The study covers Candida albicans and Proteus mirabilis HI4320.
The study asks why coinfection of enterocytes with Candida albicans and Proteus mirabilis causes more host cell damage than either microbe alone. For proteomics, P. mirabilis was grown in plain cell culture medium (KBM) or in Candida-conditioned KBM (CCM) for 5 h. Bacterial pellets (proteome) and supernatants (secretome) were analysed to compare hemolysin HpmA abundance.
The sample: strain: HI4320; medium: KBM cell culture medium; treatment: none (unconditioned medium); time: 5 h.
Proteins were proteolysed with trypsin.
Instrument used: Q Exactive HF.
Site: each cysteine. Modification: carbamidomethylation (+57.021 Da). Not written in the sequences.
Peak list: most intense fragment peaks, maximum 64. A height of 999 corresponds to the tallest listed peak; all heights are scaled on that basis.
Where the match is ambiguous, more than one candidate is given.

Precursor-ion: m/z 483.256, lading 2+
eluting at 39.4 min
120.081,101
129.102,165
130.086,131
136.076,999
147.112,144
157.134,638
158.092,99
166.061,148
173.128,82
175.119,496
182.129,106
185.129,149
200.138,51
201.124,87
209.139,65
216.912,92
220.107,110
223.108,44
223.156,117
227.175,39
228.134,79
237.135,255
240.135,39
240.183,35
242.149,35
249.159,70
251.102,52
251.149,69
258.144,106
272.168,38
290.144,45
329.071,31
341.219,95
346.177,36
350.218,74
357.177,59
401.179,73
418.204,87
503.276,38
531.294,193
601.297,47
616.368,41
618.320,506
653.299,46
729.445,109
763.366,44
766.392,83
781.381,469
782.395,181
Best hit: ALYSLQDR (0.99)
Modifications: none
Calculated monoisotopic mass: 964.4978 Da
Explained intensity: 61%
Backbone bonds with an ion: 6 of 7
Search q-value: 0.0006
Protein match: Large ribosomal subunit assembly factor BipA (typA, B4EZC1)
Position in protein: 500-507
Specificity: one end was not made by the enzyme
Residues whose order the peaks leave open: A1-L2
Peaks accounted for:
120.081,101 "none"
129.102,165 "none"
130.086,131 "none"
136.076,999 "Y immonium"
147.112,144 "none"
157.134,638 "a2"
158.092,99 "y1-NH3"
166.061,148 "none"
173.128,82 "internal SL-CO"
175.119,496 "y1"
182.129,106 "none"
185.129,149 "b2"
200.138,51 "none"
201.124,87 "internal SL"
209.139,65 "none"
216.912,92 "none"
220.107,110 "none"
223.108,44 "internal YS-CO"
223.156,117 "none"
227.175,39 "none"
228.134,79 "none"
237.135,255 "none"
240.135,39 "none"
240.183,35 "none"
242.149,35 "internal LQ"
249.159,70 "none"
251.102,52 "internal YS"
251.149,69 "none"
258.144,106 "none"
272.168,38 "none"
290.144,45 "y2"
329.071,31 "none"
341.219,95 "none"
346.177,36 "none"
350.218,74 "none"
357.177,59 "internal LQD"
401.179,73 "y3-NH3"
418.204,87 "y3"
503.276,38 "none"
531.294,193 "y4"
601.297,47 "y5-NH3"
616.368,41 "none"
618.320,506 "y5"
653.299,46 "none"
729.445,109 "none"
763.366,44 "y6-H2O"
766.392,83 "none"
781.381,469 "y6"
782.395,181 "none"